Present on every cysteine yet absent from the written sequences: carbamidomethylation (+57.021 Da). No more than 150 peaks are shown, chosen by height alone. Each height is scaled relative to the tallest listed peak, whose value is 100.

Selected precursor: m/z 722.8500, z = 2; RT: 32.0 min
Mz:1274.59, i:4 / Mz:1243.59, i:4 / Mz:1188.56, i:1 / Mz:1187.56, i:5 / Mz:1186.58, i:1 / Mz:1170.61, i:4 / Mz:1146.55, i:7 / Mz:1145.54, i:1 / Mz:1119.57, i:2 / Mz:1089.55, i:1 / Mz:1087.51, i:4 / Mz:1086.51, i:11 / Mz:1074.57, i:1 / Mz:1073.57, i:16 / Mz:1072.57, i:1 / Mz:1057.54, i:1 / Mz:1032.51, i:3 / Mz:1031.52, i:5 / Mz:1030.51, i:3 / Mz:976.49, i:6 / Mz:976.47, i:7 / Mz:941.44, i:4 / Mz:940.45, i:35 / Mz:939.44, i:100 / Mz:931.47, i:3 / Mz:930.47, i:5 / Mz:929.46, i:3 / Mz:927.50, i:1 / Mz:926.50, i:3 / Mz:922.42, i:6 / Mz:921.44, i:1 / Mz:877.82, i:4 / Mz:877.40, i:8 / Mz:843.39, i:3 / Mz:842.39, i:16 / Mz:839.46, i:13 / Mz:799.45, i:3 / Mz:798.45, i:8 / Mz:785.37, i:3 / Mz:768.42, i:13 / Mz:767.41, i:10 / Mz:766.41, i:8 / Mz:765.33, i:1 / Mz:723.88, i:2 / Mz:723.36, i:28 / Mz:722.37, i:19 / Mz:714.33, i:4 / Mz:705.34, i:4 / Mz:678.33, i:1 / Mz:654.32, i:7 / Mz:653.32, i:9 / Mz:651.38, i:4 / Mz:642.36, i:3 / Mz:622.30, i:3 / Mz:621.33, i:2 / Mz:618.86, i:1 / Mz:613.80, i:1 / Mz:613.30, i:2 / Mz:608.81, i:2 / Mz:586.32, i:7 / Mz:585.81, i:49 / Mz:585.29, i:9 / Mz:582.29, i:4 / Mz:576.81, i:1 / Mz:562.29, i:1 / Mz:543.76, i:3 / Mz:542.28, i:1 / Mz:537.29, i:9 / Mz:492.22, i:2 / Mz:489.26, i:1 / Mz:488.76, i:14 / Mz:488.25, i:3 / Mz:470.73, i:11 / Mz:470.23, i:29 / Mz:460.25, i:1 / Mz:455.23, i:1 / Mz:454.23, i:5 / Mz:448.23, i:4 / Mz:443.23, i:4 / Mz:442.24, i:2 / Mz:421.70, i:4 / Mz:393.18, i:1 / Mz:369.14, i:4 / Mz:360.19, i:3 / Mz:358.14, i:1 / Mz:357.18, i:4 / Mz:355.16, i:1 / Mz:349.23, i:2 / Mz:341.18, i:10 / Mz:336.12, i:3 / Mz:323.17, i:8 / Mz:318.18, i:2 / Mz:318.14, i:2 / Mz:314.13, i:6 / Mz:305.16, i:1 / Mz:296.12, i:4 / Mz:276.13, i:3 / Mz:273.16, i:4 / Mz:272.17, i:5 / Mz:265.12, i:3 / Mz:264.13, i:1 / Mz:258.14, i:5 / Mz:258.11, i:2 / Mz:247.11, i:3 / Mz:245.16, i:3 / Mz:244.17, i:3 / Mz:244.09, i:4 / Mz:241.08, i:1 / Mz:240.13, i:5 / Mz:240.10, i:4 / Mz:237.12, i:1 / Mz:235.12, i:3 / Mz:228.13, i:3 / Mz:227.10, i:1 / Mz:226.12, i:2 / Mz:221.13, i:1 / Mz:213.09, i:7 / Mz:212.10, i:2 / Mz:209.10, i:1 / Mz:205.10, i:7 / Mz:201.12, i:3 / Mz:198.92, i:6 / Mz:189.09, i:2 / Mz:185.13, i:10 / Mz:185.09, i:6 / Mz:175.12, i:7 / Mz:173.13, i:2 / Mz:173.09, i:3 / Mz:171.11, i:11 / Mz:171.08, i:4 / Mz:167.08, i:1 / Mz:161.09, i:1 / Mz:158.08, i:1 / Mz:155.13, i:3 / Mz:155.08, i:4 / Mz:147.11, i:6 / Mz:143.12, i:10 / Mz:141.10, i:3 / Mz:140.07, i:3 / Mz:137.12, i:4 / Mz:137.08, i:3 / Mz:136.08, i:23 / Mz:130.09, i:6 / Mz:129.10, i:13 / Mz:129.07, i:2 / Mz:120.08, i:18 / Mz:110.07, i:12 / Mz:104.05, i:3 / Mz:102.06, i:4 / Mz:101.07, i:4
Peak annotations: [(175.12, "y1 +R"), (448.23, "y3 +CL"), (585.29, "y4 +H"), (714.33, "y5 +E"), (785.37, "y6 +A"), (842.39, "y7 +G"), (421.70, "y7^2+"), (939.44, "y8 +P"), (470.23, "y8^2+"), (1086.51, "y9 +F"), (543.76, "y9^2+"), (1187.56, "y10 +T"), (1274.59, "y11 +S"), (171.11, "b2 +GL"), (258.14, "b3 +S"), (921.44, "y8-H2O"), (922.42, "y8-NH3"), (240.13, "b3-H2O"), (341.18, "b4-H2O"), (488.25, "b5-H2O"), (143.12, "a2"), (226.12, "internal-PGA"), (240.10, "internal-GAE-H2O"), (258.11, "internal-GAE"), (355.16, "internal-PGAE"), (492.22, "internal-PGAEH"), (102.06, "imm. E"), (110.07, "imm. H"), (120.08, "imm. F"), (470.73, "y8^2+ 13C"), (489.26, "b5-H2O 13C"), (843.39, "y7 13C"), (940.45, "y8 13C"), (941.44, "y8 13C2"), (1087.51, "y9 13C"), (1188.56, "y10 13C")]
First choice: GLSTFPGAEHCLR
How sure: 0.99
Mods: only the fixed ones | Chemical formula: C62H97N19O19S | Calculated mass: 1443.6929 Da | Mass error: -5.1 ppm | Cleavages seen: 10 of 12 | Order not fixed by the main ion series: G1-L2, C11-L12

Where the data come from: Organism(s): Homo sapiens. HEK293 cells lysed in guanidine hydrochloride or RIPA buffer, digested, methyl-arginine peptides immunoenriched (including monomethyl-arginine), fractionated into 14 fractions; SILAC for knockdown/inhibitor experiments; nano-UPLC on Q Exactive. Recorded for this sample: strain: HEK293; material: cells; extract: total proteome; method: SILAC labelling; fraction: 08. Proteolytic enzyme: trypsin. Tandem mass spectra were obtained by HCD.